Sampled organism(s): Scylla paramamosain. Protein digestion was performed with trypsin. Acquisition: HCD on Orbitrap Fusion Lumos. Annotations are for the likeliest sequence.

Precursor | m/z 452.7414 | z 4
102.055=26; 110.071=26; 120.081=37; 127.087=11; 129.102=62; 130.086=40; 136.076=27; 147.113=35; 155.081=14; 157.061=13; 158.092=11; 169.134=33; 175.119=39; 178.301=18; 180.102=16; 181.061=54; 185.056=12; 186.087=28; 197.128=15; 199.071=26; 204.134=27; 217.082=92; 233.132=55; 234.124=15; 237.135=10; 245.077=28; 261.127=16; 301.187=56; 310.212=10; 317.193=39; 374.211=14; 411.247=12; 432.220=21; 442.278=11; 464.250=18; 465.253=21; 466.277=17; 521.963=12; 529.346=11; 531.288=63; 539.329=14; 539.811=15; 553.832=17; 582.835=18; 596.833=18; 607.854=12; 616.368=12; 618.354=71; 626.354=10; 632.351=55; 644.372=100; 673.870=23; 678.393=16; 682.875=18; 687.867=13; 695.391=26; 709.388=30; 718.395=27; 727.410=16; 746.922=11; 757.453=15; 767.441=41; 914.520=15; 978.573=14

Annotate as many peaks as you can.
217.082 = a2 | 129.102 = y1-H2O | 301.187 = y3 | 130.086 = y1-NH3 | 120.081 = immonium F | 147.113 = y1 | 245.077 = b2 | 204.134 = y2 | 102.055 = immonium E | 678.393 = internal-PVRPVE | 978.573 = y9 | 616.368 = y11^2+ | 607.854 = y11-NH3^2+ | 411.247 = y11^3+ | 521.963 = y14^3+ | 746.922 = y13^2+ | 626.354 = y6

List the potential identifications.
DEANFPRPVRPVEPGK, high, 99%
Likely also present: M[Oxidation]LIVDAAR, charge 2, m/z 452.75; its peaks: 175.119 = y1 | 261.127 = b2 | 317.193 = y3 | 374.211 = b3 | 432.220 = y4 | 531.288 = y5 | 644.372 = y6 | 757.453 = y7